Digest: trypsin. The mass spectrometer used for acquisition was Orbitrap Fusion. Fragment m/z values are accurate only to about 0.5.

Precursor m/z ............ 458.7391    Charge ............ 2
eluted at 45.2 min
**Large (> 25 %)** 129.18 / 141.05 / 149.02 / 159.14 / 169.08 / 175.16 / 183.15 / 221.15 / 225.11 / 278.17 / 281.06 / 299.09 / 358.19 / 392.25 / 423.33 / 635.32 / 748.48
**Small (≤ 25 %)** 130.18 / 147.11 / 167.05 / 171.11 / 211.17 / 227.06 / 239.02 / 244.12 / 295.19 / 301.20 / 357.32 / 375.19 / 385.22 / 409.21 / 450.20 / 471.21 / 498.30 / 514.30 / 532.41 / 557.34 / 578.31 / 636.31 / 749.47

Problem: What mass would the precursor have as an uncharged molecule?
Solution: A neutral mass of 915.464 Da follows from (m/z − 1.00728) × 2.

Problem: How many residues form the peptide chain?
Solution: Residue count: 8.

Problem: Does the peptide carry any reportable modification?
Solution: No modifications to list.

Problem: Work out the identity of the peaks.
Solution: y1-H2O (129.18), a2 (141.05), y1 (147.11), imm. W (159.14), b2 (169.08), y2 (278.17), y3-NH3 or y6(2+) (375.19), y3 (392.25), y7(2+) (423.33), y4 (578.31), y5 (635.32), y5 isotope (636.31), y6 (748.48), y6 isotope (749.47)

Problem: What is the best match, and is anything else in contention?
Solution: APLGWNMK - almost certain

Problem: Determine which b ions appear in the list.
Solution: b2.

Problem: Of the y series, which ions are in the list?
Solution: y1, y2, y3, y4, y5, y6 and y7.

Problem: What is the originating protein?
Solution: Enoyl-[acyl-carrier-protein] reductase [NADH] (inhA, P42829), residues 226 to 233.

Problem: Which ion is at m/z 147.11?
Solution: m/z 147.11 corresponds to y1, i.e. the last residue (K), charge 1+.